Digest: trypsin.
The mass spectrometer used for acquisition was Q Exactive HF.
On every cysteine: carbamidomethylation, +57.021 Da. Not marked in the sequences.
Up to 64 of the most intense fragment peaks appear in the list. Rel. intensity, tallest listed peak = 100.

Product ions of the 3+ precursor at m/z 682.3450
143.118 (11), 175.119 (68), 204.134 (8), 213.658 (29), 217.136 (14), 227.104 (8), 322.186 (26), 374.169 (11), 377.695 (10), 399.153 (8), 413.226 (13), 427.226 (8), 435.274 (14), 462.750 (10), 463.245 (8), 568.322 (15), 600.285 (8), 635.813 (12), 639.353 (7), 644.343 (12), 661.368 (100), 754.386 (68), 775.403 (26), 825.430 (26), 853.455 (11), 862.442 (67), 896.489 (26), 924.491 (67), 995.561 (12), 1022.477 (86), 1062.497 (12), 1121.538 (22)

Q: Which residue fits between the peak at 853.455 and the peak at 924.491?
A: Gap 71.036: alanine (A), residue mass 71.037.

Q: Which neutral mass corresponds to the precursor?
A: With 1.00728 as the proton mass, (m/z − 1.00728) × 3 = 2044.013 Da.

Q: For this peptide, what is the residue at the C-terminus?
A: It is arginine (R).

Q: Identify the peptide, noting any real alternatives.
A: AKRPDADVAVCSNPEFLR (confidence 99%)

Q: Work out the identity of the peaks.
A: 175.119 is y1, 227.104 is internal PE, 322.186 is y5-H2O²⁺, 374.169 is internal PEF, 377.695 is b7²⁺, 399.153 is internal PDAD, 427.226 is b8²⁺, 435.274 is y3, 462.750 is b9²⁺, 568.322 is b5, 635.813 is b12²⁺, 639.353 is b6, 644.343 is y5-NH3, 661.368 is y5, 754.386 is b7, 775.403 is y6, 853.455 is b8, 862.442 is y7, 896.489 is a9, 924.491 is b9, 1022.477 is y8, 1121.538 is y9

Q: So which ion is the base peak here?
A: m/z 661.368 is due to y5, that is, the last 5 residues (PEFLR), charge 1+.